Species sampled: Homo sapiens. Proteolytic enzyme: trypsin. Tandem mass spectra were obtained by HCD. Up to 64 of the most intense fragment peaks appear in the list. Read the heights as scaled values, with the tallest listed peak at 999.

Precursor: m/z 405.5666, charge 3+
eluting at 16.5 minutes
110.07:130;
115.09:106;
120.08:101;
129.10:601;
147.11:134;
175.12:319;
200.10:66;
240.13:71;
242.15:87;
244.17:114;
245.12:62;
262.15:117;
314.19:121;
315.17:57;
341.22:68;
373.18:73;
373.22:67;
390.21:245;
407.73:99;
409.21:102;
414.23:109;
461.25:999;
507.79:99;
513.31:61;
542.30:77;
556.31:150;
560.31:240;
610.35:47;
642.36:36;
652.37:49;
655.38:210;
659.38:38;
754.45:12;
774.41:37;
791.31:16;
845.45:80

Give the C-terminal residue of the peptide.
Residue: arginine (R).

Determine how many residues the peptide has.
Peptide length = 11 residues.

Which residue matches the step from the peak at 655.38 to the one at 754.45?
Delta = 99.07; match: valine (V) (residue mass 99.07).

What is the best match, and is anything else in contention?
LQKADVVAQSR (0.99)

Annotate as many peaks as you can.
y1 175.12; int. AQ 200.10; b2 242.15; y2-NH3 245.12; y2 262.15; int. KAD 315.17; y3-NH3 373.18; y3 390.21; int. KADV 414.23; y4 461.25; b5 556.31; y5 560.31; y6-NH3 642.36; b6 655.38; y6 659.38; b7 754.45; y7 774.41; y8 845.45

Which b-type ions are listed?
b2, b5, b6 and b7.

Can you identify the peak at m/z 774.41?
The ion y7 accounts for m/z 774.41: the last 7 residues (DVVAQSR), charge 1+.

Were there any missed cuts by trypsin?
Yes, 1: after K3.